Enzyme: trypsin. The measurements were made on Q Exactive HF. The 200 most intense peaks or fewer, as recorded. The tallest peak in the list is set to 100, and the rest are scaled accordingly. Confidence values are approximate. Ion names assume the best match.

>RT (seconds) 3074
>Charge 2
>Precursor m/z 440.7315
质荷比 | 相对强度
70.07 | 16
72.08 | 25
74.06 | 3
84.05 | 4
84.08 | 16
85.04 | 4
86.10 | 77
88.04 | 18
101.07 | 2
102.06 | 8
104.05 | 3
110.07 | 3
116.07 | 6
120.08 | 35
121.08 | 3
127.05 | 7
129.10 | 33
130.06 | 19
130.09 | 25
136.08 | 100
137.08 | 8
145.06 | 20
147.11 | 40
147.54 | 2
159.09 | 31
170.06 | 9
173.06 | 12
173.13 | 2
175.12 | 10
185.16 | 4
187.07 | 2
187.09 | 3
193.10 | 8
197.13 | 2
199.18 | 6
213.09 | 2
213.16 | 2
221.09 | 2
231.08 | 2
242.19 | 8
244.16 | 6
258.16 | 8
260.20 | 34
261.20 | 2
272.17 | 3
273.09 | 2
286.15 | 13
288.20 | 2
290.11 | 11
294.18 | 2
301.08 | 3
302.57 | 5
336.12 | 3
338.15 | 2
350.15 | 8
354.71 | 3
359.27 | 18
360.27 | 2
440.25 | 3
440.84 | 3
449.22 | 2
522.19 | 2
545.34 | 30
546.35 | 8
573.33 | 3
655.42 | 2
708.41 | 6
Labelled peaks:
- imm V, 72.08
- imm K-NH3, 84.08
- imm L/I, 86.10
- a1, 88.04
- y1-H2O, 129.10
- y1-NH3, 130.09
- imm Y, 136.08
- imm Y isotope, 137.08
- a2, 145.06
- y1, 147.11
- imm W, 159.09
- b2, 173.06
- int(VL-CO), 185.16
- int(GY-CO), 193.10
- int(VL), 213.16
- int(GY), 221.09
- y2-H2O, 242.19
- int(WV-CO), 258.16
- y2, 260.20
- y2 isotope, 261.20
- int(WV), 286.15
- b3, 336.12
- int(YW), 350.15
- y5^2, 354.71
- y3, 359.27
- y3 isotope, 360.27
- int(YWV), 449.22
- b4, 522.19
- y4, 545.34
- y4 isotope, 546.35
- y5, 708.41
Proposed sequence: DGYWVLK (98%)
Modifications: none; Cleavages seen: 5 of 6; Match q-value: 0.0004; Residues whose order the peaks leave open: D1-G2